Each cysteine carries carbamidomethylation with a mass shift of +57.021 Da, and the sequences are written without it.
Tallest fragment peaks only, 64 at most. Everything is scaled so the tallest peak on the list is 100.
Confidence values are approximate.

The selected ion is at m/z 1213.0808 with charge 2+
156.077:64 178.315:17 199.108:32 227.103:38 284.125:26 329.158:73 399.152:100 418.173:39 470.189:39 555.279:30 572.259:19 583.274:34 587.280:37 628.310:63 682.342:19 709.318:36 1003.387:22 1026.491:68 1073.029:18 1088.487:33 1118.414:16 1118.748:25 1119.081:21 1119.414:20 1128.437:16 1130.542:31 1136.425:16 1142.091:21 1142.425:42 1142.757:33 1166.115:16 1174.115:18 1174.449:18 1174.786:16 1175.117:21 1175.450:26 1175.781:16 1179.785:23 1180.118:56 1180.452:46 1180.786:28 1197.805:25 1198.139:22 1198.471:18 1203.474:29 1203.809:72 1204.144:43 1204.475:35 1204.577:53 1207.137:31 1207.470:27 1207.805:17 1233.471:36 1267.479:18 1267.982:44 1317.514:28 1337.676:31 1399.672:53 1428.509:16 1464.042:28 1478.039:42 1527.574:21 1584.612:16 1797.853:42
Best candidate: DLSRDPSESTPLTPATEPLHDF (90%)
Modified residues: none; Formula: C105H161N27O39; Monoisotopic mass: 2424.1445 Da; Backbone bonds with an ion: 7 of 21; Source protein: Arylsulfatase F (ARSF, P54793); Taxon: Homo sapiens; Neutral mass: 2424.147 Da
Ion assignments: 418.173 = y3, 628.310 = y5, 1026.491 = y9, 1337.676 = y12, 587.280 = b5, 1088.487 = b10, 1399.672 = b13, 1797.853 = b17, 1073.029 = b20(2+), 1130.542 = b21(2+), 1204.577 = parent-NH3(2+)

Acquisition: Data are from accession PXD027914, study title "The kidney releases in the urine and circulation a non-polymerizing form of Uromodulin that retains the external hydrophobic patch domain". The sample originates from Homo sapiens. The sample: method: Orbitrap Fusion Lumos, chymotrypsin digest, EThcD. Protein cleavage by chymotrypsin. Acquired with HCD fragmentation.